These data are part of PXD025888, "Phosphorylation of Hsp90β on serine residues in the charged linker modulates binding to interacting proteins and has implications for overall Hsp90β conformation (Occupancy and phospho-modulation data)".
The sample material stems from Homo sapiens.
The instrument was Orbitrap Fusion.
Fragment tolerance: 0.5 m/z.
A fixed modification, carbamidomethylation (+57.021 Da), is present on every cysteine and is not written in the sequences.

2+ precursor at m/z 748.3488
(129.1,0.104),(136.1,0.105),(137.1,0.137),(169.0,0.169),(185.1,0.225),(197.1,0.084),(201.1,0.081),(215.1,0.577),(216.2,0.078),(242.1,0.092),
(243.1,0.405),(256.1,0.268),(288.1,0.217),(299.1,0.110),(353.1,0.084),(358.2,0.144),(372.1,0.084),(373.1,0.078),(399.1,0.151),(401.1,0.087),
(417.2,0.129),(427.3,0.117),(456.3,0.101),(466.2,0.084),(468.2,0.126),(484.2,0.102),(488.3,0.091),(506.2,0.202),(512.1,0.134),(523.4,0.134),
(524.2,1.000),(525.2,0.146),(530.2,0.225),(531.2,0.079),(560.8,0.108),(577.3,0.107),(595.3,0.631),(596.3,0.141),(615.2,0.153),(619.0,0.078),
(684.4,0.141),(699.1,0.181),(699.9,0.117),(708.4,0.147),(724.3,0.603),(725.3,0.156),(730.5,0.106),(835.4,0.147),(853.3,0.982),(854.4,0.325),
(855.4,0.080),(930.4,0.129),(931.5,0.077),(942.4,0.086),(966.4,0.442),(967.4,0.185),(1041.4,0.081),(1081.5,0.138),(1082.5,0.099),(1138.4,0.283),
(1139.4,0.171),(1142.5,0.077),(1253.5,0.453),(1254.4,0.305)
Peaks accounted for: {"185.1": "y1", "215.1": "a2", "242.1": "y2", "243.1": "b2", "299.1": "y3", "353.1": "y4-NH3", "358.2": "b3", "427.3": "y5 or y9(2+)", "506.2": "y6-H2O", "512.1": "b5-H2O", "524.2": "y6", "525.2": "y6 isotope", "530.2": "b5", "531.2": "b5 isotope", "577.3": "y7-H2O", "595.3": "y7", "596.3": "y7 isotope", "724.3": "y8", "725.3": "y8 isotope", "835.4": "y9-H2O", "853.3": "y9", "854.4": "y9 isotope", "966.4": "y10", "967.4": "y10 isotope", "1041.4": "a10", "1081.5": "y11", "1082.5": "y11 isotope", "1138.4": "y12", "1139.4": "y12 isotope", "1253.5": "y13"}
Assignment: LEDGDIEEAPGAGGR(+10)
Est. probability: 99%
Modifications: a heavy SILAC label on R15 | Elemental formula: C54[13C]6H96N14[15N]4O26 | Calculated mass: 1494.6826 Da | Share of listed intensity explained: 67% | Bond coverage: 11 of 14 | Source protein: FH1/FH2 domain-containing protein 1 (FHOD1, Q9Y613) | Residues: 336-350 | Protein's organism: Homo sapiens | Neutral mass: 1494.683 Da